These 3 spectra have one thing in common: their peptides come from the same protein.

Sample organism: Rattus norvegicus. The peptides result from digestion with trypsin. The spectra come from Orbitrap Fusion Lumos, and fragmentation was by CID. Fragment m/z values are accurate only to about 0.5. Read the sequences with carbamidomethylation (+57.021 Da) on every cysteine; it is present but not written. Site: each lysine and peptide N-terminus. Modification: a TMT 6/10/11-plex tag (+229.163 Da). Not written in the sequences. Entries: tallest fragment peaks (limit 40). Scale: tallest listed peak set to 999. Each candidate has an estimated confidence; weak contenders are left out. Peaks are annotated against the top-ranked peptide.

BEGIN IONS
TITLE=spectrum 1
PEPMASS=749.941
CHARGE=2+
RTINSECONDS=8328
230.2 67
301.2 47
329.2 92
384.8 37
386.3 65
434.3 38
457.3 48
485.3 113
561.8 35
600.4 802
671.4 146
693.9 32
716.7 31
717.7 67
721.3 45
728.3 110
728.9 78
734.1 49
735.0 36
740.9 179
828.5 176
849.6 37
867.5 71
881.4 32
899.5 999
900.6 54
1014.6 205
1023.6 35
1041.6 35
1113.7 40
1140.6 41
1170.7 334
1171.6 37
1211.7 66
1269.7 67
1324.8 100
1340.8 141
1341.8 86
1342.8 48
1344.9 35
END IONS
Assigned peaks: 828.5 is y8, 899.5 is y9 +A, 1014.6 is y10 +D, 1113.7 is y11 +V, 1170.7 is y12 +G, 329.2 is b1 +V, 386.3 is b2 +G, 485.3 is b3 +V, 600.4 is b4 +D, 671.4 is b5 +A, 867.5 is b7 +PV, 1041.6 is b9 +SS, 1140.6 is b10 +V, 1211.7 is b11 +A, 1324.8 is b12 +L, 849.6 is b7-H2O, 1023.6 is b9-H2O, 301.2 is a1, 457.3 is a3, 740.9 is parent-H2O 2+, 900.6 is y9 M+1, 1171.6 is y12 M+1
Putative IDs: {"VGVDAPVSSVALR": 0.99}

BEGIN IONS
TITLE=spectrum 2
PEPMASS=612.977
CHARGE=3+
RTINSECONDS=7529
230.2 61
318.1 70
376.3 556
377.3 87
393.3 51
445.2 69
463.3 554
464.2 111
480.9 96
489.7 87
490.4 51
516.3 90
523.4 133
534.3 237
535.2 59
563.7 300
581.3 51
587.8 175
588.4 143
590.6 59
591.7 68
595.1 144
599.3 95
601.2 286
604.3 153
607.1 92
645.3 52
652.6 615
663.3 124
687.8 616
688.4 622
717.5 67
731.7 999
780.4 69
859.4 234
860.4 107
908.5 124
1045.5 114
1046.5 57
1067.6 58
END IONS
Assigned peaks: 376.3 is y1 +K, 463.3 is y2 +S, 534.3 is y3 +A, 489.7 is y6 2+ +WEE, 859.4 is b6, 1045.5 is b7 +W, 523.4 is b7 2+, 652.6 is b9 2+ +EE, 687.8 is b10 2+ +A, 731.7 is b11 2+ +S, 516.3 is y3-H2O, 480.9 is y6-H2O 2+, 587.8 is y8 2+ or b8 2+, 663.3 is y4 or b4, 607.1 is parent-H2O 3+, 377.3 is y1 M+1, 464.2 is y2 M+1, 535.2 is y3 M+1, 860.4 is b6 M+1, 1046.5 is b7 M+1
Putative IDs: {"CGESPVWEEASK": 0.99}

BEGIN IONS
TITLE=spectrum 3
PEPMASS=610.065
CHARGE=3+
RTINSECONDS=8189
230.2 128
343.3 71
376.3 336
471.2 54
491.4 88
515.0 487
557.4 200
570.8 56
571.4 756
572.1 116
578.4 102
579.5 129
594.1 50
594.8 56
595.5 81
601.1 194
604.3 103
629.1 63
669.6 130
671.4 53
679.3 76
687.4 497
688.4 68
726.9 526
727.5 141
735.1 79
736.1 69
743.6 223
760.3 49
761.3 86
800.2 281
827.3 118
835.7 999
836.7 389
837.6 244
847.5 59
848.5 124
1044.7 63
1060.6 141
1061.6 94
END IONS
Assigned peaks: 376.3 is y1 +K, 491.4 is y2 +D, 687.4 is y4 +PV, 579.5 is y6 2+ +KL, 629.1 is y7 2+ +V, 679.3 is y8 2+ +T, 743.6 is y9 2+ +Q, 343.3 is b1 +L, 471.2 is b2 +Q, 671.4 is b4 +TV, 515.0 is b5 2+ +K, 571.4 is b6 2+ +L, 669.6 is b8 2+ +PV, 726.9 is b9 2+ +D, 604.3 is parent-H2O 3+, 688.4 is y4 M+1
Putative IDs: {"LQTVKLPVDK": 0.99}

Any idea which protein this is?
Regucalcin (Rgn, Q03336).

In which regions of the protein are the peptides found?
CGESPVWEEASK (16-27), VGVDAPVSSVALR (52-64), LQTVKLPVDK (235-244).

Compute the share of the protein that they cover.
35 of its 299 residues (12%).